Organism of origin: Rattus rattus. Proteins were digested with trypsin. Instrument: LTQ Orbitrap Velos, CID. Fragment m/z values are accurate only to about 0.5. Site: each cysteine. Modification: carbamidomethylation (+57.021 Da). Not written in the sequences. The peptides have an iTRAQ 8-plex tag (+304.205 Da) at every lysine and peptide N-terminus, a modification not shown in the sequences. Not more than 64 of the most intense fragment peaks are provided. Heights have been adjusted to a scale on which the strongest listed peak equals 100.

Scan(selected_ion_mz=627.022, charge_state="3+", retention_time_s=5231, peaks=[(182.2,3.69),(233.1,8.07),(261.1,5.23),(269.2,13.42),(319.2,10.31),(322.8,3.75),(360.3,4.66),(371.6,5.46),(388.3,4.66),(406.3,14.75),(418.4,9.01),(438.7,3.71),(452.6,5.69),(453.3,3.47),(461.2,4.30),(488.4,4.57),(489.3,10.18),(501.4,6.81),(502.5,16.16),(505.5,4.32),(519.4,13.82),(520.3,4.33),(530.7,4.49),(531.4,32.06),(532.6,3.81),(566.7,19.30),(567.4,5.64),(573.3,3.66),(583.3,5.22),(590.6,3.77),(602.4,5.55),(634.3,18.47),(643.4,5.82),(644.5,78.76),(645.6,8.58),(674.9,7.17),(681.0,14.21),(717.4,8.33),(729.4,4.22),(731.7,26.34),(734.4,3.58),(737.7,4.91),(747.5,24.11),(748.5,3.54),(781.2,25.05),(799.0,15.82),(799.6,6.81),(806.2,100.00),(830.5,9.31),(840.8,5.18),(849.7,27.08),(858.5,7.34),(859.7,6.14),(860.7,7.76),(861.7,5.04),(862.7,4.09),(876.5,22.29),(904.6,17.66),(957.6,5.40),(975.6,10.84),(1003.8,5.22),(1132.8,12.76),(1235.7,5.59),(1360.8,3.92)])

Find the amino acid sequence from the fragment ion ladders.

At charge 3+, a precursor m/z of 627.022 gives a neutral mass of 1878.044 Da.

y series | from C-terminus | start H2O + H+ (19.018):
y1 182.2: +163.2 = Y
y2 269.2: +87.0 = S
y3 406.3: +137.1 = H
y4 519.4: +113.1 = L/I
y5 634.3: +114.9 = D
y6 747.5: +113.2 = L/I
y7 876.5: +129.0 = E
y8 975.6: +99.1 = V
y10 1235.7: +260.1 = a gap (could be E + M, or F + L/I, or L/I + M(+15.99), or P + Y, in either order)
MH+ - last y ion: 643.4 = a gap, not read here

From a start of one proton (1.007), the b ions read from the N-terminal end:
b1 418.4: +417.4 = L/I with the terminal +304.21
b2 531.4: +113.0 = L/I
b3 644.5: +113.1 = L/I
b5 904.6: +260.1 = a gap (could be E + M, or F + L/I, or L/I + M(+15.99), or P + Y, in either order)
b6 1003.8: +99.2 = V
b7 1132.8: +129.0 = E
b9 1360.8: +228.0 = a gap (could be D + L/I, or E + V, or M + P, or N + N, in either order)

So far the sequence reads LLL(260.1 Da)VELDLHSY, with masses in place of the unread parts. Any L could be I.

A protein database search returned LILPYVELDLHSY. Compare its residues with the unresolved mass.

PY accounts for the 260.1 gap (calc. 260.116).
Its calculated mass is 1878.045 Da, and the precursor gives 1878.044.

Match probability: 0.99
Interpreted peaks: 182.2 [y1], 269.2 [y2], 388.3 [y3-H2O], 406.3 [y3], 418.4 [b1], 488.4 [y8 2+], 501.4 [y4-H2O], 502.5 [b6 2+], 519.4 [y4], 520.3 [y4 13C], 531.4 [b2], 532.6 [b2 13C], 634.3 [y5], 644.5 [b3], 645.6 [b3 13C], 674.9 [y11 2+], 681.0 [b9 2+], 729.4 [y6-H2O], 731.7 [y12 2+], 737.7 [b10 2+], 747.5 [y6], 748.5 [y6 13C], 806.2 [b11 2+], 849.7 [b12 2+], 858.5 [y7-H2O], 876.5 [y7], 904.6 [b5], 957.6 [y8-H2O], 975.6 [y8], 1003.8 [b6], 1132.8 [b7], 1235.7 [y10], 1360.8 [b9]